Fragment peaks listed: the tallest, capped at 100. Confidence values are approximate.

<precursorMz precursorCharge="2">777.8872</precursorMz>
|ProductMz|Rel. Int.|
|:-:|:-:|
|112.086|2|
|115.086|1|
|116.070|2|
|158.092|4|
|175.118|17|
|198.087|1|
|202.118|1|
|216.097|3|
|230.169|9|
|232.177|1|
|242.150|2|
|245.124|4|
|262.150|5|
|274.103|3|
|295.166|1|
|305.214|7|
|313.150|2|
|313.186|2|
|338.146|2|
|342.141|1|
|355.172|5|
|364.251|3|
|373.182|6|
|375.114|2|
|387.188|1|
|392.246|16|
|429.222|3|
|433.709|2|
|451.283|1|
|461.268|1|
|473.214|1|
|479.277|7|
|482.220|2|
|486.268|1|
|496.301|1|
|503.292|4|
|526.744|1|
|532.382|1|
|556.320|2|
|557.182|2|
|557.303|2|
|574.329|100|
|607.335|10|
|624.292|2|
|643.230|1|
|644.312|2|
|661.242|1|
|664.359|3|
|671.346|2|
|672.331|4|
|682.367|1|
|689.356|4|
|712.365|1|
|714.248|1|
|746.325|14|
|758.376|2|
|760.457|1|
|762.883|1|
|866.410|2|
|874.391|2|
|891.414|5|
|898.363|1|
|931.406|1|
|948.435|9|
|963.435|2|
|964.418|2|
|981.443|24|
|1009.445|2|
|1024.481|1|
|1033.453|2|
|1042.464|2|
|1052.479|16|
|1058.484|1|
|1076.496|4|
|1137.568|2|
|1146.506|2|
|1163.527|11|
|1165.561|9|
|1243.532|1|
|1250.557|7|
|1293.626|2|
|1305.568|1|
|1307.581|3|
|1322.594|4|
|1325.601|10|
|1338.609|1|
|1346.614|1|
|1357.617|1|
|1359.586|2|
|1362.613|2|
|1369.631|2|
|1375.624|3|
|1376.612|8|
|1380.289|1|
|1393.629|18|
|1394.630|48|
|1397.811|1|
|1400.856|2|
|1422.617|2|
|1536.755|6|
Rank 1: [TMTpro]-SSQGDSDALQSR (almost certain)
Modified residues: a TMTpro tag on the N-terminus
Molecular formula: C55[13C]7H104N18[15N]2O26
Theoretical neutral mass: 1553.7606 Da
Matched intensity: 62%
Cleavages seen: 10 of 11
Source protein: Laminin subunit alpha-3 (Lama3, Q61789)
Residues: 804-815
Protein's organism: Mus musculus
Termini: one end was not made by the enzyme
Order not fixed by the main ion series: D5-S6
Peak labels: 112.086 imm. R-NH3; 158.092 y1-NH3; 175.118 y1; 198.087 int(SQ-H2O); 216.097 int(SQ); 242.150 int(LQ); 245.124 y2-NH3; 262.150 y2; 274.103 int(SDA); 305.214 cleaved tag; 313.186 int(ALQ); 364.251 a1; 373.182 y3-NH3; 375.114 int(GDSD); 387.188 int(SDAL); 392.246 b1; 451.283 a2; 461.268 b2-H2O; 479.277 b2; 486.268 y4-NH3; 503.292 y4; 556.320 y5-H2O; 557.303 y5-NH3; 574.329 y5; 607.335 b3; 664.359 b4; 671.346 y6-H2O; 672.331 y6-NH3; 689.356 y6; 758.376 y7-H2O; 866.410 b6; 874.391 y8-NH3; 891.414 y8; 931.406 y9-NH3; 948.435 y9; 963.435 b7-H2O; 964.418 b7-NH3; 981.443 b7; 1024.481 a8; 1052.479 b8; 1058.484 y10-H2O; 1076.496 y10; 1137.568 a9; 1146.506 y11-NH3; 1163.527 y11; 1165.561 b9; 1293.626 b10

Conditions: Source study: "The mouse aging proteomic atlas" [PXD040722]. The sample material stems from Mus musculus. Sample conditions: strain: C57BL/6J; genotype: wild type; mixed in run: ages 6, 15, 24 and 30 months. Proteins were digested with trypsin. Run on Orbitrap Fusion Lumos.